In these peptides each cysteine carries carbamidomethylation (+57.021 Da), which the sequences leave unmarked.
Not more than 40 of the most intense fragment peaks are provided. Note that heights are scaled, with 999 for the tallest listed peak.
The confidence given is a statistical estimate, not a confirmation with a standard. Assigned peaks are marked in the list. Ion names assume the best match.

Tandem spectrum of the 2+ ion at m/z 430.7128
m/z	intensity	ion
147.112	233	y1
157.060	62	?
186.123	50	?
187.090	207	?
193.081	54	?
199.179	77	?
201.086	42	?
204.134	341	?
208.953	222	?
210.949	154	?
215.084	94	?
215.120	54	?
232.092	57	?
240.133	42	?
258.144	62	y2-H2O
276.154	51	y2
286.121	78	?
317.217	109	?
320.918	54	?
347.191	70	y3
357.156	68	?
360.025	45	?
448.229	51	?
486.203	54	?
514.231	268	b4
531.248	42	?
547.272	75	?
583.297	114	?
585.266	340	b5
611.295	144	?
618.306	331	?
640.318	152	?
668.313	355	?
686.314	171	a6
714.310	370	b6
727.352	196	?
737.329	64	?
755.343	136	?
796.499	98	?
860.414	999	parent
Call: (+26.02)-MVQEAEK, probable
Bond coverage: 3 of 6
Precursor neutral mass: 859.411 Da

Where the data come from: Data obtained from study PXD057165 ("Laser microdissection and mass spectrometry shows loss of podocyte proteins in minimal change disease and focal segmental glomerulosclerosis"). Species sampled: Homo sapiens. The sample: material: kidney glomeruli (laser-microdissected, FFPE biopsy); clinical group: control (time zero kidney transplant). Digest: trypsin. The instrument used was Q Exactive.